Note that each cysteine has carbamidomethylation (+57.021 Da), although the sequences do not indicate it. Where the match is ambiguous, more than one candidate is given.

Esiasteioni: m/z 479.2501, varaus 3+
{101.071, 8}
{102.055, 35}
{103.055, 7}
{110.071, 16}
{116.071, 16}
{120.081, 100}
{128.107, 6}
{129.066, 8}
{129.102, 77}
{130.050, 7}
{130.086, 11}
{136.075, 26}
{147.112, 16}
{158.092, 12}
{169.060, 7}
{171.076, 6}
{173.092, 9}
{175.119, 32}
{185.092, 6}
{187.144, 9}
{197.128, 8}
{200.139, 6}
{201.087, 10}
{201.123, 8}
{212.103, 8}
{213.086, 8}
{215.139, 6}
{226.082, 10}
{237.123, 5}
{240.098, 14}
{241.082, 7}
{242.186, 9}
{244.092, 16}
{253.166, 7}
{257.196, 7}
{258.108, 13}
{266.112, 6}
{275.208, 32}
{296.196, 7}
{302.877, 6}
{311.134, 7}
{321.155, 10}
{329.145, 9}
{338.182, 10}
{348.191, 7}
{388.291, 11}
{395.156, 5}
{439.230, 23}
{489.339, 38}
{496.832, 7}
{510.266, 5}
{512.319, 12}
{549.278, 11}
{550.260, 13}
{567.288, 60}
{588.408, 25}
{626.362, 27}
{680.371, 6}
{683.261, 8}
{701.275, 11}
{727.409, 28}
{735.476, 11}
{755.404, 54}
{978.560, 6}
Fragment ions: nothing assigned
Leading candidate: no peptide assigned
Precursor neutral mass: 1434.728 Da

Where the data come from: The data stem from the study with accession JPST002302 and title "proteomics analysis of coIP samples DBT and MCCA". Sample from Mus musculus. The sample: treatment: IgG control pull-down. Cleavage enzyme: trypsin. Fragmentation: HCD; instrument: Q Exactive.